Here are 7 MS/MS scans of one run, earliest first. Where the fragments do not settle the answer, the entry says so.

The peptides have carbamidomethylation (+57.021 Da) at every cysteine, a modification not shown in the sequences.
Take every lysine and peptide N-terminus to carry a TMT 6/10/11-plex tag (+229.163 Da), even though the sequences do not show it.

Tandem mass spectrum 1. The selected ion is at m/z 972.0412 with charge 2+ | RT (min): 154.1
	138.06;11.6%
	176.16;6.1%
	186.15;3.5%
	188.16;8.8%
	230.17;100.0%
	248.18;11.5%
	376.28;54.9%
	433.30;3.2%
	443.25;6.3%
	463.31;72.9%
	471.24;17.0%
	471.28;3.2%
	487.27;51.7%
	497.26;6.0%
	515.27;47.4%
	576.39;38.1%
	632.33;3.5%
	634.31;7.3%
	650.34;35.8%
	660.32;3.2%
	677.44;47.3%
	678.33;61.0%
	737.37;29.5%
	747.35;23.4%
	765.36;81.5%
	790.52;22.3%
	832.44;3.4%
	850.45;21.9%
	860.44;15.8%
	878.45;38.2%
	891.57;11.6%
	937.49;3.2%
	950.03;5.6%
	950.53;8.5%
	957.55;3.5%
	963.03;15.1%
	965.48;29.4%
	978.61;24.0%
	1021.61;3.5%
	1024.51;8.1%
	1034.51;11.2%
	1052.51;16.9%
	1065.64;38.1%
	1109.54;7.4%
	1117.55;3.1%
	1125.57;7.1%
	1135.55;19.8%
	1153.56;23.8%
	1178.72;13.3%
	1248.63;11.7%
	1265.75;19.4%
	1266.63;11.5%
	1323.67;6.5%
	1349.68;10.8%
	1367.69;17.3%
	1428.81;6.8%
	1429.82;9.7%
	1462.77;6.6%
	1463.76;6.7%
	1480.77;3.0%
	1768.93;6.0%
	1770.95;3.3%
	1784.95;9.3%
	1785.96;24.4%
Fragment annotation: 376.28 -> y1 +K | 463.31 -> y2 +S | 576.39 -> y3 +L | 677.44 -> y4 +T | 790.52 -> y5 +L | 891.57 -> y6 +T | 978.61 -> y7 +S | 1065.64 -> y8 +S | 1178.72 -> y9 +L | 1265.75 -> y10 +S | 1428.81 -> y11 +Y | 515.27 -> b3 +D[Dehydrated]ST | 678.33 -> b4 +Y | 765.36 -> b5 +S | 878.45 -> b6 +L | 965.48 -> b7 +S | 1052.51 -> b8 +S | 1153.56 -> b9 +T | 1266.63 -> b10 +L | 1367.69 -> b11 +T | 1480.77 -> b12 +L | 497.26 -> b3-H2O | 660.32 -> b4-H2O | 747.35 -> b5-H2O | 860.44 -> b6-H2O | 1034.51 -> b8-H2O | 1135.55 -> b9-H2O | 1248.63 -> b10-H2O | 1349.68 -> b11-H2O | 1462.77 -> b12-H2O | 487.27 -> a3 | 650.34 -> a4 | 737.37 -> a5 | 850.45 -> a6 | 937.49 -> a7 | 1024.51 -> a8 | 1125.57 -> a9 | 963.03 -> precursor-H2O++ | 230.17 -> cleaved tag | 1429.82 -> y11 isotope | 1463.76 -> b12-H2O isotope
Shortlist:
1. D[Dehydrated]STYSLSSTLTLSK (confidence 0.40)
2. DS[Dehydrated]TYSLSSTLTLSK (confidence 0.35)
3. DST[Dehydrated]YSLSSTLTLSK (confidence 0.15)

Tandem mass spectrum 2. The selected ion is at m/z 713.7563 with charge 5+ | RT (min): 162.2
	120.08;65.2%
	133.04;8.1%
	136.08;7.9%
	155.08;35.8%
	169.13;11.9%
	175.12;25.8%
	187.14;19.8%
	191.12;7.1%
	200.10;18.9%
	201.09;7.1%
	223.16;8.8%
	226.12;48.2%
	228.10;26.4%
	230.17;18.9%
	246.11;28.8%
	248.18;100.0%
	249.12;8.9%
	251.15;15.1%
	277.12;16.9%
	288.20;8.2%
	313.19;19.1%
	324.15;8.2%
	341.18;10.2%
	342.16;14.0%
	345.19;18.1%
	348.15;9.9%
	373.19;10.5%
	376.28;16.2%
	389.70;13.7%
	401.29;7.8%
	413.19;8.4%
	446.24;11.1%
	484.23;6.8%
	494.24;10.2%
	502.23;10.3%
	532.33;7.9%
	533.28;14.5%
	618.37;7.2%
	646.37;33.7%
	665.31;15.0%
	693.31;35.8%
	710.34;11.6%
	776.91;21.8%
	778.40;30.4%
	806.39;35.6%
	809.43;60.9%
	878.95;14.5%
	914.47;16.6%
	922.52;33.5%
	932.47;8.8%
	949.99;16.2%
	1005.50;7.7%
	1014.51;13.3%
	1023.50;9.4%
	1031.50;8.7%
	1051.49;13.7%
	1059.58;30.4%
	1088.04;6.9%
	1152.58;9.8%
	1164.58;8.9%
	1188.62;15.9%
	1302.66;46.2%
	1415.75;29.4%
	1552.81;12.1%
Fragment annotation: 175.12 -> y1 +R | 288.20 -> y2 +I | 401.29 -> y3 +I | 532.33 -> y4 +M | 646.37 -> y5 +N | 809.43 -> y6 +Y | 922.52 -> y7 +L | 1059.58 -> y8 +H | 1188.62 -> y9 +E | 1302.66 -> y10 +N | 1415.75 -> y11 +L | 1552.81 -> y12 +H | 776.91 -> y12++ | 878.95 -> y14++ +GF | 914.47 -> y15++ +A | 949.99 -> y16++ +A | 1014.51 -> y17++ +E | 1088.04 -> y18++ +F | 1051.49 -> b8 | 1164.58 -> b9 +L | 1005.50 -> y17-H2O++ | 1023.50 -> a8 | 155.08 -> internal-PG | 200.10 -> internal-AAG | 201.09 -> internal-EA | 223.16 -> internal-HL-CO | 226.12 -> internal-PGA | 249.12 -> internal-FE-CO | 251.15 -> internal-HL | 277.12 -> internal-FE | 342.16 -> internal-GFH | 348.15 -> internal-AFE | 373.19 -> internal-PGAF | 413.19 -> internal-AGFH | 494.24 -> internal-HLNE | 502.23 -> internal-PGAFE | 120.08 -> immonium F | 133.04 -> immonium C(cam) | 136.08 -> immonium Y | 230.17 -> cleaved tag
Shortlist:
1. SGTICSSELPGAFEAAGFHLNEHLYNMIIR as its M+1 isotope (confidence 0.99)
Modified residues: only the fixed ones
Elemental formula: C155[13C]4H244N41[15N]O47S2
Bonds covered: 19 of 29

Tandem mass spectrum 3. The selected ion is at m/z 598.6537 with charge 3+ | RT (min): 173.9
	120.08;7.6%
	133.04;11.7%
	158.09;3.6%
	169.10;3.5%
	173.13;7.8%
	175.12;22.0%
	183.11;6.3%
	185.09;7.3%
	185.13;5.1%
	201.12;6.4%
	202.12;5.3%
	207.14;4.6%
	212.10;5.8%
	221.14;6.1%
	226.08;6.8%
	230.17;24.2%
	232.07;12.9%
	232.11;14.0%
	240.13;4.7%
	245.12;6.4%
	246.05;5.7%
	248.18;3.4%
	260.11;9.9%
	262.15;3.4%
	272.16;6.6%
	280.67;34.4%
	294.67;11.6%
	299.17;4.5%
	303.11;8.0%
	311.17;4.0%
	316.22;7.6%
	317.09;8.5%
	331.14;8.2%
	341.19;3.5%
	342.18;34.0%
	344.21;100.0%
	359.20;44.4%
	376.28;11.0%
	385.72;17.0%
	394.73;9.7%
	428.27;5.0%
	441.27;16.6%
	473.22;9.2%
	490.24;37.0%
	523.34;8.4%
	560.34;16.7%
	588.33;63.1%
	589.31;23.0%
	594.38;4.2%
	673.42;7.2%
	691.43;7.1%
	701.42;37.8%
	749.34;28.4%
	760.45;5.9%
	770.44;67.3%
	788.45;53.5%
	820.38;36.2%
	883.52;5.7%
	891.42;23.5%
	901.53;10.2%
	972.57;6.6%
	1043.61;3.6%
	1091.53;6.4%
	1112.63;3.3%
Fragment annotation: 175.12 -> y1 +R | 262.15 -> y2 +S | 359.20 -> y3 +P | 490.24 -> y4 +M | 589.31 -> y5 +V | 749.34 -> y6 +C | 820.38 -> y7 +A | 891.42 -> y8 +A | 1091.53 -> y10 +SL | 344.21 -> b1 +N | 441.27 -> b2 +P | 588.33 -> b3 +F | 701.42 -> b4 +L | 788.45 -> b5 +S | 901.53 -> b6 +L | 972.57 -> b7 +A | 1043.61 -> b8 +A | 158.09 -> y1-NH3 | 245.12 -> y2-NH3 | 341.19 -> y3-H2O | 342.18 -> y3-NH3 | 473.22 -> y4-NH3 | 770.44 -> b5-H2O | 883.52 -> b6-H2O | 316.22 -> a1 | 560.34 -> a3 | 673.42 -> a4 | 760.45 -> a5 | 173.13 -> internal-LS-CO | 183.11 -> internal-LS-H2O | 185.09 -> internal-PS | 185.13 -> internal-LA | 201.12 -> internal-LS | 232.07 -> internal-AC | 232.11 -> internal-CV-CO | 260.11 -> internal-CV | 272.16 -> internal-SLA | 303.11 -> internal-AAC | 331.14 -> internal-ACV | 120.08 -> immonium F | 133.04 -> immonium C(cam) | 230.17 -> cleaved tag
Shortlist:
1. NPFLSLAACVMPSR as its M+2 isotope (confidence 0.99)
Modified residues: only the fixed ones
Elemental formula: C76[13C]4H131N20[15N]O21S2
Bonds covered: 13 of 13

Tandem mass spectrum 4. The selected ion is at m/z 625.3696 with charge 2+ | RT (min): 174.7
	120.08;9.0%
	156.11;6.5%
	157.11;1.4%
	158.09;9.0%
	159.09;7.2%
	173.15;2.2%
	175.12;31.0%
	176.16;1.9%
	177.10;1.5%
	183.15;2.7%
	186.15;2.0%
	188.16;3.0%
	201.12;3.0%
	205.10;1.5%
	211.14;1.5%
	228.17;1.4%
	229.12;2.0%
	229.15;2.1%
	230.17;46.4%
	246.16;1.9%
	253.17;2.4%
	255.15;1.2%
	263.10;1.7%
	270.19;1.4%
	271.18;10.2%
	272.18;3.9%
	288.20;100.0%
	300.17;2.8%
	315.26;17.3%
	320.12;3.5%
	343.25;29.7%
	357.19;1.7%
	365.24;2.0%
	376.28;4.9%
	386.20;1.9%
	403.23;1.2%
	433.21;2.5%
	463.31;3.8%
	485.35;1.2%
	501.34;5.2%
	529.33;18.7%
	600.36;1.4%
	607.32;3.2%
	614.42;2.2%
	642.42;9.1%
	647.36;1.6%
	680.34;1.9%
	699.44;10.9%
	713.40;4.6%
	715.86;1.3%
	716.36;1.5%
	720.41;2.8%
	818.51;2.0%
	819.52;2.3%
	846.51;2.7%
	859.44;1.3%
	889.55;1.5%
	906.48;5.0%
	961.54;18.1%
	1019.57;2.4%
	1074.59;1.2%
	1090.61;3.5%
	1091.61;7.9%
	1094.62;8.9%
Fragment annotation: 175.12 -> y1 +R | 288.20 -> y2 +L | 403.23 -> y3 +D | 607.32 -> y5 +GF | 720.41 -> y6 +L | 906.48 -> y7 +W | 343.25 -> b1 +L | 529.33 -> b2 +W | 642.42 -> b3 +L | 699.44 -> b4 +G | 846.51 -> b5 +F | 961.54 -> b6 +D | 157.11 -> y1-H2O | 158.09 -> y1-NH3 | 270.19 -> y2-H2O | 271.18 -> y2-NH3 | 386.20 -> y3-NH3 | 315.26 -> a1 | 501.34 -> a2 | 614.42 -> a3 | 818.51 -> a5 | 177.10 -> internal-GF-CO | 201.12 -> internal-DL-CO | 205.10 -> internal-GF | 229.12 -> internal-DL | 263.10 -> internal-FD | 272.18 -> internal-WL-CO | 300.17 -> internal-WL | 320.12 -> internal-GFD | 357.19 -> internal-WLG | 433.21 -> internal-LGFD | 120.08 -> immonium F | 159.09 -> immonium W | 230.17 -> cleaved tag | 819.52 -> a5 isotope
Shortlist:
1. LWLGFDLR as its M+1 isotope (confidence 0.99)
Modified residues: only the fixed ones
Elemental formula: C58[13C]4H94N13[15N]O13
Bonds covered: 7 of 7

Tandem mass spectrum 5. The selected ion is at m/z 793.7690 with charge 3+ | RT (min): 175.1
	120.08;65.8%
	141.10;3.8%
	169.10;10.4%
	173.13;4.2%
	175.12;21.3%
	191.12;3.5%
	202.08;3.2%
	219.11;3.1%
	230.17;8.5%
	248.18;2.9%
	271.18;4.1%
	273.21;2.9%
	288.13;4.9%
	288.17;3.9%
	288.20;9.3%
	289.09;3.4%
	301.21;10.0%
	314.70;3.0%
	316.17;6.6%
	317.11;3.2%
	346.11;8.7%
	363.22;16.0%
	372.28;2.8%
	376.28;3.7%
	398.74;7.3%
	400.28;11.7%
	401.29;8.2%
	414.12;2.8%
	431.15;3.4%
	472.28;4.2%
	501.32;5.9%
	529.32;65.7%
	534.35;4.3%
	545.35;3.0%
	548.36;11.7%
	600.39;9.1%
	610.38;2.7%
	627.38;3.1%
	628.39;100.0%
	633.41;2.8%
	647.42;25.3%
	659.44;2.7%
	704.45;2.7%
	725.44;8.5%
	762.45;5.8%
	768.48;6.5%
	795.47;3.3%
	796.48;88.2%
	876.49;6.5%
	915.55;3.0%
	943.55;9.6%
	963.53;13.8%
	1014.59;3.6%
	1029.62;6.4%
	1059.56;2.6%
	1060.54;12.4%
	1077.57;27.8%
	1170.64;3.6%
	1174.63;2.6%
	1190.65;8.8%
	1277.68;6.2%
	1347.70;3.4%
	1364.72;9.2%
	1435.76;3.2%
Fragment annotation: 175.12 -> y1 +R | 288.20 -> y2 +L | 401.29 -> y3 +L | 548.36 -> y4 +F | 647.42 -> y5 +V | 762.45 -> y6 +D | 876.49 -> y7 +N | 963.53 -> y8 +S | 1077.57 -> y9 +N | 1190.65 -> y10 +L | 1277.68 -> y11 +S | 1364.72 -> y12 +S | 1435.76 -> y13 +A | 301.21 -> b1 +A | 400.28 -> b2 +V | 529.32 -> b3 +E | 628.39 -> b4 +V | 725.44 -> b5 +P | 796.48 -> b6 +A | 943.55 -> b7 +F | 1014.59 -> b8 +A | 271.18 -> y2-NH3 | 1059.56 -> y9-H2O | 1060.54 -> y9-NH3 | 1347.70 -> y12-NH3 | 610.38 -> b4-H2O | 1170.64 -> b10-H2O | 273.21 -> a1 | 372.28 -> a2 | 501.32 -> a3 | 600.39 -> a4 | 768.48 -> a6 | 915.55 -> a7 | 141.10 -> internal-PA-CO | 169.10 -> internal-PA | 191.12 -> internal-AF-CO | 202.08 -> internal-NS | 219.11 -> internal-AF | 316.17 -> internal-PAF | 317.11 -> internal-SND | 431.15 -> internal-NSND | 120.08 -> immonium F | 230.17 -> cleaved tag
Shortlist:
1. AVEVPAFASSLNSNDVFLLR as its M+1 isotope (confidence 0.99)
Modified residues: only the fixed ones
Elemental formula: C105[13C]4H173N26[15N]O32
Bonds covered: 19 of 19

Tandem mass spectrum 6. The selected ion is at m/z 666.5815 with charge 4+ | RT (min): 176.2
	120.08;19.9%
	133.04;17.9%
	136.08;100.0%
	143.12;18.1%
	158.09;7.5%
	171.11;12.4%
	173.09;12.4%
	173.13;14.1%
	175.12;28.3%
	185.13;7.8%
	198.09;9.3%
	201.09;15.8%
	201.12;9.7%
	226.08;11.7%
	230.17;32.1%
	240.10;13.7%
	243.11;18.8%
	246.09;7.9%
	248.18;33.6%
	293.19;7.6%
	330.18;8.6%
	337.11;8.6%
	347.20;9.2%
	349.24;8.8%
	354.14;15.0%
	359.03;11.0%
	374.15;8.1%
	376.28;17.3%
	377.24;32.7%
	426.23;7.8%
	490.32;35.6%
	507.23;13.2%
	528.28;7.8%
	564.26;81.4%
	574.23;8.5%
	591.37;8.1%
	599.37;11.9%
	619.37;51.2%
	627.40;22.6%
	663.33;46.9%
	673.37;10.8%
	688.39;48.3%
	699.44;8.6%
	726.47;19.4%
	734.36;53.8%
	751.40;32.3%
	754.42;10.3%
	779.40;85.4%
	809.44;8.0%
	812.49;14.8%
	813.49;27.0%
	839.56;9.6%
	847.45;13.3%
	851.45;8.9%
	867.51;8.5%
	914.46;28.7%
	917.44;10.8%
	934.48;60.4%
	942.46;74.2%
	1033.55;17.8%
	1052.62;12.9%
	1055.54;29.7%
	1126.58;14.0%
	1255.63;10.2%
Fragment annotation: 175.12 -> y1 +R | 347.20 -> y3 +AT | 507.23 -> y4 +C | 564.26 -> y5 +G | 663.33 -> y6 +V | 734.36 -> y7 +A | 847.45 -> y8 +I | 934.48 -> y9 +S | 1033.55 -> y10 +V | 377.24 -> b1 +F | 490.32 -> b2 +I | 619.37 -> b3 +E | 779.40 -> b4 +C | 942.46 -> b5 +Y | 1055.54 -> b6 +I | 1126.58 -> b7 +A | 1255.63 -> b8 +E | 158.09 -> y1-NH3 | 330.18 -> y3-NH3 | 917.44 -> y9-NH3 | 349.24 -> a1 | 591.37 -> a3 | 751.40 -> a4 | 914.46 -> a5 | 143.12 -> internal-AV-CO | 171.11 -> internal-AV | 173.09 -> internal-AT | 173.13 -> internal-SI-CO | 185.13 -> internal-IA | 201.09 -> internal-AE | 201.12 -> internal-SI | 243.11 -> internal-QN | 246.09 -> internal-NM | 374.15 -> internal-QNM | 120.08 -> immonium F | 133.04 -> immonium C(cam) | 136.08 -> immonium Y | 230.17 -> cleaved tag
Shortlist:
1. FIECYIAEQNMVSIAVGCATR as its M+2 isotope (confidence 0.95)
Modified residues: only the fixed ones
Elemental formula: C112[13C]4H186N29[15N]O35S3
Bonds covered: 17 of 20

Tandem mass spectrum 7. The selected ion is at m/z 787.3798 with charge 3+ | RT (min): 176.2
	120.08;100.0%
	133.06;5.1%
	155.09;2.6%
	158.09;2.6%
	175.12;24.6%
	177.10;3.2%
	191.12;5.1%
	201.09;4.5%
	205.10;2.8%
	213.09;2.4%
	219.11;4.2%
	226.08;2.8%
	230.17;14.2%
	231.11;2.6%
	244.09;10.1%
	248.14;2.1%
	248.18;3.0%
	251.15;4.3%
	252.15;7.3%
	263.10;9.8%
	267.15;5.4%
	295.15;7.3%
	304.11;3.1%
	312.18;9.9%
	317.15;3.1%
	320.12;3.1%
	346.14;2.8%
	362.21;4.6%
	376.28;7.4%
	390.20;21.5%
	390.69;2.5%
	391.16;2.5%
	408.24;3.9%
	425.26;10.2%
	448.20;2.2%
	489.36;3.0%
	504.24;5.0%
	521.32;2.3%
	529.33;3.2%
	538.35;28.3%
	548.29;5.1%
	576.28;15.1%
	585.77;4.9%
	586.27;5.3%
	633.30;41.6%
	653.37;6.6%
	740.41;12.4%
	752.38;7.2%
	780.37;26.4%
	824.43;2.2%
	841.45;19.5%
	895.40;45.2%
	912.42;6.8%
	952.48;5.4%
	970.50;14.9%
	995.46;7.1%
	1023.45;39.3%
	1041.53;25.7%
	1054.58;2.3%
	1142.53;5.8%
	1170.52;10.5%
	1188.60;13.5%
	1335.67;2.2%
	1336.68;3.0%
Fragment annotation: 175.12 -> y1 +R | 312.18 -> y2 +H | 425.26 -> y3 +L | 538.35 -> y4 +I | 653.37 -> y5 +D | 740.41 -> y6 +S | 841.45 -> y7 +T | 970.50 -> y8 +E | 1041.53 -> y9 +A | 1188.60 -> y10 +F | 1335.67 -> y11 +F | 390.20 -> b1 +C | 576.28 -> b2 +W | 633.30 -> b3 +G | 780.37 -> b4 +F | 895.40 -> b5 +D | 1023.45 -> b6 +Q | 1170.52 -> b7 +F | 158.09 -> y1-NH3 | 295.15 -> y2-NH3 | 408.24 -> y3-NH3 | 521.32 -> y4-NH3 | 824.43 -> y7-NH3 | 952.48 -> y8-H2O | 362.21 -> a1 | 548.29 -> a2 | 752.38 -> a4 | 995.46 -> a6 | 1142.53 -> a7 | 177.10 -> internal-GF-CO | 191.12 -> internal-FA-CO | 201.09 -> internal-AE | 205.10 -> internal-GF | 219.11 -> internal-FA | 244.09 -> internal-DQ | 251.15 -> internal-LH | 263.10 -> internal-FD | 304.11 -> internal-TSD | 320.12 -> internal-GFD | 391.16 -> internal-FDQ | 120.08 -> immonium F | 230.17 -> cleaved tag | 1336.68 -> y11 isotope
Shortlist:
1. CWGFDQFFAETSDILHR as its M+2 isotope (confidence 0.99)
Modified residues: only the fixed ones
Elemental formula: C105[13C]4H153N26[15N]O30S
Bonds covered: 16 of 16

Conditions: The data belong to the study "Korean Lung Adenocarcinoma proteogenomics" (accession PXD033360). The sample was prepared from Homo sapiens. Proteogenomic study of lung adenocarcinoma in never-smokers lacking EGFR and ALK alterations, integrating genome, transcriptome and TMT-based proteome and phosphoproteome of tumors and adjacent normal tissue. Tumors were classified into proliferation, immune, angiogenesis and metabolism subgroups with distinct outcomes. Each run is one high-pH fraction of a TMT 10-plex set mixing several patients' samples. enzyme=trypsin. These are HCD spectra acquired on Q Exactive.